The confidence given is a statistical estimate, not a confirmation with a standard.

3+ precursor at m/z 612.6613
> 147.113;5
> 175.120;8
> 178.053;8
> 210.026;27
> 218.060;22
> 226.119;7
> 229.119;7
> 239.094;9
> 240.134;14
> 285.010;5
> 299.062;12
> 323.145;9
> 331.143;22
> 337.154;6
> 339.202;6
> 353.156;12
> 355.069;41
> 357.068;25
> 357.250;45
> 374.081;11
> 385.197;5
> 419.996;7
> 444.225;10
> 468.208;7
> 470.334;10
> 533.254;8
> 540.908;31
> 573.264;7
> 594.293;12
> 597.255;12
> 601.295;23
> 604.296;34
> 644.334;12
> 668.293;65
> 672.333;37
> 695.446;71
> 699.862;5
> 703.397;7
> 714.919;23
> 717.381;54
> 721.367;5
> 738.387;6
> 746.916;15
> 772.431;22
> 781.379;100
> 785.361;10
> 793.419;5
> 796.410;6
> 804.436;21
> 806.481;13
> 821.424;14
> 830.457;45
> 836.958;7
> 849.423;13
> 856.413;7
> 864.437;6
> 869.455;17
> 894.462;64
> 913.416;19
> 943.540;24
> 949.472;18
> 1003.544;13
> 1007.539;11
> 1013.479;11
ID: VEDTRAPPM(ox)QPQLPLK
Match confidence: almost certain
Could also be: n/a
Formula: C80H134N22O25S
Mass error: +0.5 ppm
Backbone bonds with an ion: 10 of 15
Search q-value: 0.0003
Protein match: Phosphodiesterase (CHLRE_13g603000v5, A0A2K3D180)
Residues: 457-472
Protein's organism: Chlamydomonas reinhardtii
Precursor neutral mass: 1834.962 Da
Fragment assignments: [(147.11, "y1"), (229.12, "b2"), (339.20, "int(PQL)"), (357.25, "y3"), (385.20, "b7 2+"), (470.33, "y4"), (601.30, "b5"), (644.33, "a6"), (672.33, "b6"), (695.45, "y6"), (714.92, "y13-CH4SO 2+"), (746.92, "y13 2+"), (772.43, "y14-CH4SO 2+"), (804.44, "y14 2+"), (806.48, "y7-NH3"), (949.47, "b9-CH4SO"), (1013.48, "b9")]

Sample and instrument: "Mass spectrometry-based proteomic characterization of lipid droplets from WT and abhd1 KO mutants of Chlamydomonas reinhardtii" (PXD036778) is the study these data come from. The sample was taken from Chlamydomonas reinhardtii. Experimental condition: material: isolated lipid droplets; treatment: nitrogen starvation; genotype: abhd1-2 knockout. Proteolysis: trypsin. The mass spectrometer used for acquisition was Q Exactive HF.